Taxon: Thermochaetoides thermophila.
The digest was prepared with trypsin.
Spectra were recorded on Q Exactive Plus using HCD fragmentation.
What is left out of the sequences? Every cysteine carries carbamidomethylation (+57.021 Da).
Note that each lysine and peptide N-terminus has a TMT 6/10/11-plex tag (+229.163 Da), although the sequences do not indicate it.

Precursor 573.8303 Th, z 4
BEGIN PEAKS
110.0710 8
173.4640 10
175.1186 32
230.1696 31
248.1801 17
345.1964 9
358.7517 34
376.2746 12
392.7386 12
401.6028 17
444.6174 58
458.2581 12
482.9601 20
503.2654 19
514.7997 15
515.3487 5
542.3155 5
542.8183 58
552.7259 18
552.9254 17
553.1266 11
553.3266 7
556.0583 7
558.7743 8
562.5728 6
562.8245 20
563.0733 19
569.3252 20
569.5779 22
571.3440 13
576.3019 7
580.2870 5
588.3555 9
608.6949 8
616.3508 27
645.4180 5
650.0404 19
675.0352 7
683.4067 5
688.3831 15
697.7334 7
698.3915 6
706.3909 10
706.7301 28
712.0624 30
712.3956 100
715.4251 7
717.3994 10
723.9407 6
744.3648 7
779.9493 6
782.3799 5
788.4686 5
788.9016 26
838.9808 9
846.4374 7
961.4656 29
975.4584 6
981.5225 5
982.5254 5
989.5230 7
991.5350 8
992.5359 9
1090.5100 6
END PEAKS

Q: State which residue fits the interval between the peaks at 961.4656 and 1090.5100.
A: The gap equals 129.0444 and corresponds to glutamate (E), which has a residue mass of 129.0426.

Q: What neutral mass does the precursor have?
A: Neutral mass = 4 × (m/z − 1.00728) = 2291.292 Da.

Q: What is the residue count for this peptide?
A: 14 residues long.

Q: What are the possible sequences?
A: DTGLTEDEKEALKR
Probability: 99%

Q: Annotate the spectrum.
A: [(175.1186, "y1"), (230.1696, "cleaved tag"), (345.1964, "b1"), (358.7517, "y4(2+)"), (401.6028, "y6(3+)"), (444.6174, "y7(3+)"), (482.9601, "y8(3+)"), (503.2654, "b3"), (515.3487, "y2-NH3"), (569.3252, "prec-H2O(4+)"), (569.5779, "prec-NH3(4+)"), (588.3555, "a4"), (616.3508, "b4"), (650.0404, "y13(3+)"), (706.7301, "b13(3+)"), (715.4251, "y8-NH3(2+)"), (717.3994, "b5"), (723.9407, "y8(2+)"), (779.9493, "y9-NH3(2+)"), (788.9016, "b10(2+)"), (838.9808, "y10(2+)"), (846.4374, "b6"), (961.4656, "b7"), (1090.5100, "b8")]

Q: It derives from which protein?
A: DnaJ homologue subfamily C member 28 conserved domain-containing protein (CTHT_0001110, G0RYZ4, Chaetomium thermophilum), residues 234 to 247.

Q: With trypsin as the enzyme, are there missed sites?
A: The sequence shows 2: after K9 and K13.

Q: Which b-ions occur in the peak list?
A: b1, b3, b4, b5, b6, b7, b8, b10 and b13.